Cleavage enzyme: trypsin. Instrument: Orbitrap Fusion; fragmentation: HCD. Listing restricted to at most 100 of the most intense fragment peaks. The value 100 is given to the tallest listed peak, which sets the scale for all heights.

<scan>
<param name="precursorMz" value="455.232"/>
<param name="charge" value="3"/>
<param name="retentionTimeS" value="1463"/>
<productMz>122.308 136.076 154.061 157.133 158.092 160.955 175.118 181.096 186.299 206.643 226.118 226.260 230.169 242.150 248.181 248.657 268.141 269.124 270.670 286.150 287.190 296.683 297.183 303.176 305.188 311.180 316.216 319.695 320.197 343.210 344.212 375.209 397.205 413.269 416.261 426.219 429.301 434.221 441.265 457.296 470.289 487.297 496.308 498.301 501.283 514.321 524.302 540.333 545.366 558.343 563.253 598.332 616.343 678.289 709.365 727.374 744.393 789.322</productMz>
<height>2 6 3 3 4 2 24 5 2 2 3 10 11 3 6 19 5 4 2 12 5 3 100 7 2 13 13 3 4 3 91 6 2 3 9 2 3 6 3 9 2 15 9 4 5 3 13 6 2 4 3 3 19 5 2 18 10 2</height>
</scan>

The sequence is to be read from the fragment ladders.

Precursor at m/z 455.232 and 3+, hence neutral mass 1362.674 Da.

Start at 19.018 (water plus a proton) and follow the y series from the C-terminus:
y1 175.118: +156.100 = R
y2 303.176: +128.058 = Q
y3 434.221: +131.045 = M
y5 678.289: +244.068 = a mass that would fit D + E
Last y ion to whole peptide (MH+): 685.39 = residues left unassigned

b ladder, read from the N-terminal end, beginning with a proton (1.007):
b1 344.212: +343.205 = N with the terminal +229.16
b2 457.296: +113.084 = L/I
b3 558.343: +101.047 = T

Across the two ladders, b 558.343 to the complement of y 678.289: 128.06 = Q

What the steps support is (tmt)-NLTQ[gap 244.068]MQR; they leave the rest open. Leu and Ile weigh the same, so both are written L.

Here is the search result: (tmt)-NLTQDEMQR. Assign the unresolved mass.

- DE: calculated 244.070, observed 244.068
Whole peptide: calculated 1362.676 Da, measured 1362.674.

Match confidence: 99%
Assignments: 158.09 y1-NH3; 175.12 y1; 230.17 intact tag; 286.15 y2-NH3; 303.18 y2; 316.22 a1; 344.21 b1; 429.30 a2; 434.22 y3; 457.30 b2; 540.33 b3-H2O; 558.34 b3; 678.29 y5; 789.32 y6-NH3